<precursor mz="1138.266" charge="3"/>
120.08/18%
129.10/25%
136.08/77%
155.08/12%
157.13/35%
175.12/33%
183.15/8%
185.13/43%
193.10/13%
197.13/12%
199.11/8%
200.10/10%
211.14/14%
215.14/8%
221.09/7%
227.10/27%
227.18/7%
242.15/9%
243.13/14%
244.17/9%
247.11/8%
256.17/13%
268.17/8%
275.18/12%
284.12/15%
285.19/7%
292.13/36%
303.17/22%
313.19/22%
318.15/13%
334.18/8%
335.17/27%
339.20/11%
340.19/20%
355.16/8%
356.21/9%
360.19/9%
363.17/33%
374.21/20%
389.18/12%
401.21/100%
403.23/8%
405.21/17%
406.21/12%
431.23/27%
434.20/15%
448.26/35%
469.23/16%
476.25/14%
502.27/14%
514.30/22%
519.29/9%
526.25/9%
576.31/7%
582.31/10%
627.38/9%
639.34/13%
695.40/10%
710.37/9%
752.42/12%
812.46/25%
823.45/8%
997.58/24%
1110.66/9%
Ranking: {"LAAGYAGPELELLIDQGEADEFLGKGQLLPER": "90%"}
Formula: C153H242N38O50
Monoisotopic mass: 3411.7562 Da
Share of listed intensity explained: 58%
Bonds covered: 11 of 31
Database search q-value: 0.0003
Precursor neutral mass: 3411.776 Da
Peaks accounted for: {"y1": 175.12, "y3": 401.21, "y4": 514.30, "y5": 627.38, "y7": 812.46, "y9": 997.58, "y10": 1110.66, "b2": 185.13, "b3": 256.17, "b4": 313.19, "b5": 476.25, "a2": 157.13, "a4": 285.19, "a5": 448.26, "internal-AAG": 200.10, "internal-GPE": 284.12, "internal-AGY": 292.13, "internal-PEL": 340.19, "internal-AGPE": 355.16, "internal-AAGY": 363.17, "internal-YAGP": 389.18, "internal-PELE": 469.23, "internal-PELEL": 582.31, "internal-PELELL": 695.40, "F immonium": 120.08, "Y immonium": 136.08}

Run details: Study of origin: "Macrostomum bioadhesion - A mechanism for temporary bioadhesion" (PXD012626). Sample organism: Macrostomum lignano. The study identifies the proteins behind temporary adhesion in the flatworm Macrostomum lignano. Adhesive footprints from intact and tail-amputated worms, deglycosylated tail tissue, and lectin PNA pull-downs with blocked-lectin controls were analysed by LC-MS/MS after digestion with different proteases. Recorded for this sample: strain: DV1. Proteolysis: trypsin. Mass spectrometer Q Exactive, fragmentation HCD.